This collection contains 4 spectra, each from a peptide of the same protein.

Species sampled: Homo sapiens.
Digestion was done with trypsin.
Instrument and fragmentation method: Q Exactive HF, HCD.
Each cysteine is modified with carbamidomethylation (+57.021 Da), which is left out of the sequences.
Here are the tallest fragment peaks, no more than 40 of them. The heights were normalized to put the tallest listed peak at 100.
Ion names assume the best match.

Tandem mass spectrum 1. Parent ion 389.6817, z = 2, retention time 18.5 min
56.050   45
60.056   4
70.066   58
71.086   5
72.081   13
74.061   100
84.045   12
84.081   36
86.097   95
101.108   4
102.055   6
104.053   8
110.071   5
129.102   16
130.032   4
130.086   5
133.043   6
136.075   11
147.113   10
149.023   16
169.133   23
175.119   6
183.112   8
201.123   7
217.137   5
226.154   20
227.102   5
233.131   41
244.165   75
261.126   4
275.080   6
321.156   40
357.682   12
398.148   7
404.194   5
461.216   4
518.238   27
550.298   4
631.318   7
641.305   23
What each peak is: 147.113 -> y1, 244.165 -> y2, 404.194 -> y3, 461.216 -> y4, 518.238 -> y5, 631.318 -> y6, 261.126 -> b2, 129.102 -> y1-H2O, 130.086 -> y1-NH3, 226.154 -> y2-H2O, 233.131 -> a2, 357.682 -> p-CH4SO^2, 275.080 -> int. GGC, 70.066 -> imm P, 84.081 -> imm K-NH3, 86.097 -> imm L/I, 101.108 -> imm K, 104.053 -> imm M, 133.043 -> imm C(cam)
Interpretation: M(ox)LGGCPK
Probability correct: 0.99
Runners-up: none

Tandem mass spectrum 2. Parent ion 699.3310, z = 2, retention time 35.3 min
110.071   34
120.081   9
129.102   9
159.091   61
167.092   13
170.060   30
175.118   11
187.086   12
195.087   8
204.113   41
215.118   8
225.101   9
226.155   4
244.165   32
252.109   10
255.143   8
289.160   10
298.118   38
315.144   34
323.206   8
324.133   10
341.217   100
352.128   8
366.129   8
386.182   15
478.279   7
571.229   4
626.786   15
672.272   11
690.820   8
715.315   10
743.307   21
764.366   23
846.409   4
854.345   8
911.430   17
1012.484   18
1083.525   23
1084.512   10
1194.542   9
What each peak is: 244.165 -> y2, 341.217 -> y3, 478.279 -> y4, 764.366 -> y8, 911.430 -> y9, 1012.484 -> y10, 1083.525 -> y11, 315.144 -> b2, 386.182 -> b3, 129.102 -> y1-H2O, 226.155 -> y2-H2O, 323.206 -> y3-H2O, 1194.542 -> y12-NH3, 298.118 -> b2-NH3, 690.820 -> p-NH3^2, 110.071 -> imm H, 120.081 -> imm F, 159.091 -> imm W
Interpretation: WQATFGGGDHPPK
Probability correct: 0.99
Runners-up: none

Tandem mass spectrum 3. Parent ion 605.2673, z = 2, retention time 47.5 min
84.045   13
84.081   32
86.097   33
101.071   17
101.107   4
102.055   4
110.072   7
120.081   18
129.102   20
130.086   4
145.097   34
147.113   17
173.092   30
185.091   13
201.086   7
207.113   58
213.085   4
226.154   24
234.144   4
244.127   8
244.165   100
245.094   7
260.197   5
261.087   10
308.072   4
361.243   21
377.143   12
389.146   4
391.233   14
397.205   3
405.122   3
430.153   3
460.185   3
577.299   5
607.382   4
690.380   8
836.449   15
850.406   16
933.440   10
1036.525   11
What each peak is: 147.113 -> y1, 244.165 -> y2, 391.233 -> y3, 577.299 -> y5, 690.380 -> y6, 850.406 -> y7, 213.085 -> b2, 129.102 -> y1-H2O, 130.086 -> y1-NH3, 226.154 -> y2-H2O, 185.091 -> a2, 389.146 -> int. CLD, 405.122 -> int. PM(ox)C, 460.185 -> int. CLDA, 84.081 -> imm K-NH3, 86.097 -> imm L/I, 101.107 -> imm K, 120.081 -> imm F
Interpretation: DPM(ox)CLDAFPK
Probability correct: 0.99
Runners-up: none

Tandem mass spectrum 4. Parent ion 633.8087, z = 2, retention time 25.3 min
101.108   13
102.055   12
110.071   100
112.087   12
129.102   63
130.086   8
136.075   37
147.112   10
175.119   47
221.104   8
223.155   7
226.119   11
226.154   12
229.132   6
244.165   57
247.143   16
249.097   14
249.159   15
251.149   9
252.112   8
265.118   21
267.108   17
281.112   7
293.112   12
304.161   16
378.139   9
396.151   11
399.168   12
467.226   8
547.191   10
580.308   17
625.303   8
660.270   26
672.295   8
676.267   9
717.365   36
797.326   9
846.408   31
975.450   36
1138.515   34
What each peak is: 175.119 -> y1, 304.161 -> y2, 467.226 -> y3, 580.308 -> y4, 717.365 -> y5, 846.408 -> y6, 975.450 -> y7, 1138.515 -> y8, 101.108 -> a1, 223.155 -> int. HL-CO, 249.097 -> int. EH-H2O, 251.149 -> int. HL, 265.118 -> int. YE-CO, 267.108 -> int. EH, 293.112 -> int. YE, 378.139 -> int. EEH-H2O, 396.151 -> int. EEH, 102.055 -> imm E, 110.071 -> imm H, 112.087 -> imm R-NH3, 136.075 -> imm Y
Interpretation: KYEEHLYER
Probability correct: 0.99
Runners-up: none

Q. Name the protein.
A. Glutathione S-transferase class-mu 26 kDa isozyme (P08515, Schistosoma japonicum).

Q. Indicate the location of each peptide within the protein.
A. KYEEHLYER (27-35), MLGGCPK (81-87), DPMCLDAFPK (166-175), WQATFGGGDHPPK (206-218).

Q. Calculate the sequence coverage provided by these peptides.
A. 18% of the sequence (39 out of 218 residues).